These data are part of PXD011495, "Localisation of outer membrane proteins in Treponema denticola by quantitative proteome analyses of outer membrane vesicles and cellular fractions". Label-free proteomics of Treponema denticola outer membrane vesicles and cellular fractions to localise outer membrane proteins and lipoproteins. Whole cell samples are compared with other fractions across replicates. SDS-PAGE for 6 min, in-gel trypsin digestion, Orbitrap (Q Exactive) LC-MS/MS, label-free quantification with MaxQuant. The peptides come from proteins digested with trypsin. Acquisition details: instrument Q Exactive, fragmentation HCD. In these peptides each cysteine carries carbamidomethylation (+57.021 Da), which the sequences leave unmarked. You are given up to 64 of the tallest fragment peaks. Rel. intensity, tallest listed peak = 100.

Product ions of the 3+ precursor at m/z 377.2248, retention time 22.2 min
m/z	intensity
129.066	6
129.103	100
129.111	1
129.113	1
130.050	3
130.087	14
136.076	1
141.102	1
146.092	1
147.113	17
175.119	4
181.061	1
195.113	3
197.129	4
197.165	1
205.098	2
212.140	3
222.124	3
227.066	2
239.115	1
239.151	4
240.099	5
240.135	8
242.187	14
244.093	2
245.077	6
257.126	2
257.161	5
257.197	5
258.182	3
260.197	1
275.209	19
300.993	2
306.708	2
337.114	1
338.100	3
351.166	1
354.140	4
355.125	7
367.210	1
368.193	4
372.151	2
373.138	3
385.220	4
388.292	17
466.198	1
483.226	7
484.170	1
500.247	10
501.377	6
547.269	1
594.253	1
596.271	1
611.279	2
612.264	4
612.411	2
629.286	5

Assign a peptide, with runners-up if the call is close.
KQQDEILKK [almost certain, 99%]

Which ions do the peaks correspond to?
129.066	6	?
129.103	100	y1-H2O
129.111	1	?
129.113	1	?
130.050	3	?
130.087	14	y1-NH3
136.076	1	?
141.102	1	?
146.092	1	?
147.113	17	y1
175.119	4	?
181.061	1	?
195.113	3	?
197.129	4	?
197.165	1	?
205.098	2	?
212.140	3	?
222.124	3	?
227.066	2	?
239.115	1	?
239.151	4	b2-H2O
240.099	5	?
240.135	8	b2-NH3
242.187	14	?
244.093	2	?
245.077	6	?
257.126	2	?
257.161	5	b2
257.197	5	y2-H2O
258.182	3	y2-NH3
260.197	1	?
275.209	19	y2
300.993	2	?
306.708	2	y5-H2O(2+)
337.114	1	?
338.100	3	?
351.166	1	?
354.140	4	?
355.125	7	int QDE-H2O
367.210	1	b3-H2O
368.193	4	b3-NH3
372.151	2	int QQD
373.138	3	int QDE
385.220	4	b3
388.292	17	y3
466.198	1	?
483.226	7	b4-NH3
484.170	1	?
500.247	10	b4
501.377	6	y4
547.269	1	?
594.253	1	?
596.271	1	?
611.279	2	b5-H2O
612.264	4	b5-NH3
612.411	2	y5-H2O
629.286	5	b5

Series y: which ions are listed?
y1, y2, y3 and y4.

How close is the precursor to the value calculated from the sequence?
Taking 377.2240 as the calculated m/z, the error equals +2.0 ppm.

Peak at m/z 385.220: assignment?
The peak at m/z 385.220 is the ion b3, which here means the first 3 residues (KQQ), charge 1+.

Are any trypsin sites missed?
Missed sites: 2, after K1 and K8.